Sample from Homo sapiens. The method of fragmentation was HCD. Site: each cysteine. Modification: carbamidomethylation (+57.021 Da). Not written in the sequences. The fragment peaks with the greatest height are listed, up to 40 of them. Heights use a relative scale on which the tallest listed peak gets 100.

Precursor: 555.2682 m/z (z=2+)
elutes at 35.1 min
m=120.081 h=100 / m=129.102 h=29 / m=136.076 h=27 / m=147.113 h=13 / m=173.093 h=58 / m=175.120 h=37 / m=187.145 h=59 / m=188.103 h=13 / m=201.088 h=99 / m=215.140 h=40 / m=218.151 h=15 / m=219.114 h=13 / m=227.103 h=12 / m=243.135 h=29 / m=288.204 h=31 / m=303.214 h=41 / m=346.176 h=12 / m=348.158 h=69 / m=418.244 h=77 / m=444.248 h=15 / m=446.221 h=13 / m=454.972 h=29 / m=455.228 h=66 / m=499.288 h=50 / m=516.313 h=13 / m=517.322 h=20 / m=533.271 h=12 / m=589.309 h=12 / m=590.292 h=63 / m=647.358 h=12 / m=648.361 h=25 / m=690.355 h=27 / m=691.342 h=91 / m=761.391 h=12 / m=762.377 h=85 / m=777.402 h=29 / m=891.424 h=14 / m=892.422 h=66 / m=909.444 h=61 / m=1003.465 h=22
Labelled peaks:
mz,ion
147.113,y1 +K
303.214,y2 +R
418.244,y3 +D
533.271,y4 +N(+0.98)
590.292,y5 +G
691.342,y6 +T
346.176,y6^2+
762.377,y7 +A
909.444,y8 +F
455.228,y8^2+
201.088,b2 +AE
348.158,b3 +F
129.102,y1-18
892.422,y8-17
446.221,y8-18^2+
173.093,a2
219.114,FA internal
120.081,immonium F
Possible sequences:
1) AEFATGN(+0.98)DRK (confidence 99%)
Theoretical neutral mass: 1108.5149 Da
Mass error: +6.3 ppm
Intensity explained: 64%
Backbone bonds with an ion: 8 of 9
Protein match: 14-3-3 protein epsilon (YWHAE, P62258)
Position in protein: 133-142
Taxon: Homo sapiens